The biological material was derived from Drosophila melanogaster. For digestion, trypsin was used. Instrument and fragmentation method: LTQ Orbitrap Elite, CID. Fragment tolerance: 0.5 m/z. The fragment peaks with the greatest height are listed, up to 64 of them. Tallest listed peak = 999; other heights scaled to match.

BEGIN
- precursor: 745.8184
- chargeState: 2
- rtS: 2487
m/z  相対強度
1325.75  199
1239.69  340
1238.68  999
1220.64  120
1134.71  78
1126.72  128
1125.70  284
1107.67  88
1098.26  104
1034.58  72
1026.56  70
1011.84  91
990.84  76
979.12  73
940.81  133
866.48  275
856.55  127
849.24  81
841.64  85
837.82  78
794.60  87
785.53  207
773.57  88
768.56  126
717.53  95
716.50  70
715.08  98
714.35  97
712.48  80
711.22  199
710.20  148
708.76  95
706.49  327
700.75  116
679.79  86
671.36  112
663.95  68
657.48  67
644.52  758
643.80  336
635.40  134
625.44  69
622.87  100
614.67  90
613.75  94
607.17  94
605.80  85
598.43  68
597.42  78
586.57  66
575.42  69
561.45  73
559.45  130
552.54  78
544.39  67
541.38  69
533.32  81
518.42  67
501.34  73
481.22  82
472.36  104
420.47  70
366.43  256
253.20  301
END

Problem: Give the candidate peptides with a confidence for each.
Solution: VKEDSFC(+57.02)C(+57.02)VISM(+15.99)
Estimated confidence: confident

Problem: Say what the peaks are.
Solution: 253.20 = y2, 366.43 = y3, 625.44 = y5, 785.53 = y6, 1134.71 = y9, 472.36 = b4, 559.45 = b5, 706.49 = b6, 866.48 = b7, 1026.56 = b8, 1125.70 = b9, 1238.68 = b10, 1325.75 = b11, 541.38 = b5-H2O, 1107.67 = b9-H2O, 1220.64 = b10-H2O, 1126.72 = b9 M+1, 1239.69 = b10 M+1

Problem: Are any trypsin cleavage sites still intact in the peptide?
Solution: 1 found, after K2.

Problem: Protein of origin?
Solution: Period circadian protein (per, P07663), residues 235 to 246.